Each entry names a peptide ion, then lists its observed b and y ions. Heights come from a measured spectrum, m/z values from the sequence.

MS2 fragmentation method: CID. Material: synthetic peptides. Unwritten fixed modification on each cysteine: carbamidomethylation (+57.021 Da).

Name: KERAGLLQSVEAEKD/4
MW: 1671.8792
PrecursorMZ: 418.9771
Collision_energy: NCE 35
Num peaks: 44
129.576 1 b2++
134.045 1 y1
162.433 1 b4+++
181.440 1 b5+++
196.095 1 y3++
207.627 1 b3++
219.134 1 b6+++
231.613 3 y4++
243.145 1 b4++
256.829 1 b7+++
258.145 1 b2
262.140 5 y2
271.656 1 b5++
299.515 3 b8+++
328.526 13 b9+++
361.549 24 b10+++
384.740 3 b7++
389.185 2 y7++
391.182 6 y3
428.242 5 b12+++
448.769 9 b8++
453.214 1 y8++
462.219 24 y4
471.256 1 b13+++
472.588 1 y13+++
485.283 1 b4
492.285 100 b9++
541.819 30 b10++
542.305 27 b5
566.298 1 y10++
591.262 91 y5
606.341 6 b11++
630.328 1 y12++
641.859 1 b12++
655.389 1 b6
690.330 1 y6
706.381 3 b13++
708.378 1 y13++
768.473 1 b7
770.428 1 b14++
777.362 1 y7
896.531 1 b8
983.563 1 b9
1082.632 1 b10

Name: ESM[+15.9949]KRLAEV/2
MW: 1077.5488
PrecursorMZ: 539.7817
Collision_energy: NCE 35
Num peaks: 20
217.082 1 b2
247.129 4 y2
318.166 4 y3
324.660 1 b5++
358.227 3 y6++
364.117 3 b3
381.202 2 b6++
416.721 11 b7++
431.250 21 y4
431.744 21 y7++
475.260 51 y8++
481.242 100 b8++
587.351 17 y5
648.313 7 b5
715.446 8 y6
761.397 8 b6
832.435 13 b7
862.482 2 y7
949.514 1 y8
961.477 2 b8

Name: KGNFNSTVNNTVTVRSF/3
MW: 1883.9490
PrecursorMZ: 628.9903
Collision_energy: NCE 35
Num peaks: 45
186.124 1 b2
205.113 1 y3++
224.121 1 b4++
253.118 7 y2
281.143 1 b5++
300.167 1 b3
305.171 2 y5++
324.659 2 b6++
354.706 3 y6++
375.182 2 b7++
405.229 9 y7++
409.219 15 y3
424.717 5 b8++
447.235 3 b4
462.251 3 y8++
481.738 6 b9++
508.288 16 y4
519.272 5 y9++
538.760 18 b10++
561.278 6 b5
589.283 78 b11++
609.336 100 y5
619.330 18 y11++
638.818 19 b12++
648.310 43 b6
689.341 17 b13++
708.404 42 y6
719.868 1 y13++
738.876 9 b14++
749.358 23 b7
793.402 1 y14++
809.452 6 y7
816.926 33 b15++
848.426 57 b8
850.424 6 y15++
860.442 32 b16++
878.934 44 y16++
923.495 2 y8
962.469 7 b9
1037.537 2 y9
1076.512 6 b10
1136.606 1 y10
1177.560 1 b11
1237.654 1 y11
1276.628 1 b12

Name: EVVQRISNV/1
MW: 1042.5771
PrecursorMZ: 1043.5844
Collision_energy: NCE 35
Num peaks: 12
319.161 1 y3
328.187 1 b3
432.245 1 y4
456.245 4 b4
588.346 10 y5
612.346 44 b5
716.405 10 y6
725.430 12 b6
812.462 12 b7
815.473 19 y7
914.542 100 y8
926.505 97 b8

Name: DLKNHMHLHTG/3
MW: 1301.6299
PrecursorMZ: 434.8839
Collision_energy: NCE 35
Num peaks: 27
177.087 12 y2
179.110 1 b3++
214.119 2 y4++
229.118 14 b2
236.132 2 b4++
282.648 11 y5++
304.661 10 b5++
314.146 9 y3
348.168 25 y6++
357.213 9 b3
370.181 20 b6++
427.230 8 y4
438.711 2 b7++
471.256 9 b4
473.719 26 y8++
495.253 14 b8++
537.767 100 y9++
563.782 48 b9++
564.289 57 y5
594.309 9 y10++
608.315 25 b5
695.329 7 y6
739.356 4 b6
832.388 1 y7
876.414 1 b7
946.431 1 y8
989.499 1 b8

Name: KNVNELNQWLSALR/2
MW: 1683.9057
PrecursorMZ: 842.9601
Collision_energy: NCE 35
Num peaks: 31
288.203 12 y2
342.214 11 b3
359.240 9 y3
437.251 1 y7++
446.272 47 y4
456.257 6 b4
494.272 5 y8++
559.356 33 y5
585.299 16 b5
615.336 6 y10++
620.328 4 b10++
672.357 17 y11++
698.383 37 b6
699.362 27 b12++
721.891 3 y12++
745.436 55 y6
778.913 46 y13++
812.426 44 b7
873.494 43 y7
940.485 17 b8
987.537 100 y8
1100.621 85 y9
1126.564 14 b9
1229.664 31 y10
1239.648 21 b10
1326.680 14 b11
1343.707 48 y11
1397.717 6 b12
1442.775 28 y12
1510.801 20 b13
1556.818 22 y13

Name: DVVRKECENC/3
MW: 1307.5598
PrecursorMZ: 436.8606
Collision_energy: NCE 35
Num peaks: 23
179.048 15 y1
215.103 23 b2
293.091 3 y2
299.687 1 b5++
314.171 1 b3
364.208 2 b6++
420.155 4 y6++
422.134 53 y3
444.224 1 b7++
470.272 1 b4
498.205 4 y7++
508.745 7 b8++
547.740 94 y8++
565.767 100 b9++
582.165 1 y4
597.274 1 y9++
598.367 1 b5
727.410 1 b6
839.302 1 y6
887.440 1 b7
1016.483 1 b8
1094.472 1 y8
1130.526 1 b9